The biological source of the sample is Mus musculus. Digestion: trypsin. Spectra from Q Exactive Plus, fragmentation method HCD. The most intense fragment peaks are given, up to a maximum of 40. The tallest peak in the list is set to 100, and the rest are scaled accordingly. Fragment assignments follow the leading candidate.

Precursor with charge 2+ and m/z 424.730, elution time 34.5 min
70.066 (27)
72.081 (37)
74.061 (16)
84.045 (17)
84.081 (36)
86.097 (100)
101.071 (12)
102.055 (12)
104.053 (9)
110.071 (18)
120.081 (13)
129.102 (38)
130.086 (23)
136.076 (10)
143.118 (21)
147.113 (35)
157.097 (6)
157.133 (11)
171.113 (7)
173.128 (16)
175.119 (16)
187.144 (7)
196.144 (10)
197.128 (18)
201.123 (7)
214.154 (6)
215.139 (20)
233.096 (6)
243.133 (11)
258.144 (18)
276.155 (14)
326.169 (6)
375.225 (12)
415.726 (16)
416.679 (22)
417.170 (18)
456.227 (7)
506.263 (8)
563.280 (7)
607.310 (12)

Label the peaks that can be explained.
147.113 -> y1 +K, 276.155 -> y2 +E, 375.225 -> y3 +V, 506.263 -> y4 +M, 607.310 -> y5 +T, 129.102 -> y1-H2O, 130.086 -> y1-NH3, 258.144 -> y2-H2O, 326.169 -> b3-NH3, 456.227 -> b4-H2O, 101.071 -> a1, 214.154 -> a2, 415.726 -> parent-H2O++, 187.144 -> int. LT-CO, 197.128 -> int. LT-H2O, 215.139 -> int. LT, 233.096 -> int. TM, 72.081 -> V immonium, 74.061 -> T immonium, 84.045 -> E-H2O immonium, 84.081 -> K-NH3 immonium, 86.097 -> L/I immonium, 102.055 -> E immonium, 104.053 -> M immonium

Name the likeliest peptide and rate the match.
1. QLTMVEK (prob. 99%)

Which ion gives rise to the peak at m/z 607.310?
The identity of the m/z 607.310 peak is y5: the last 5 residues (TMVEK), charge 1+.

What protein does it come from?
Rab proteins geranylgeranyltransferase component A 1 (Chm, Q9QXG2), residues 298 to 304.

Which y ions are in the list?
y1, y2, y3, y4 and y5.

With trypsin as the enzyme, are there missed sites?
No missed sites.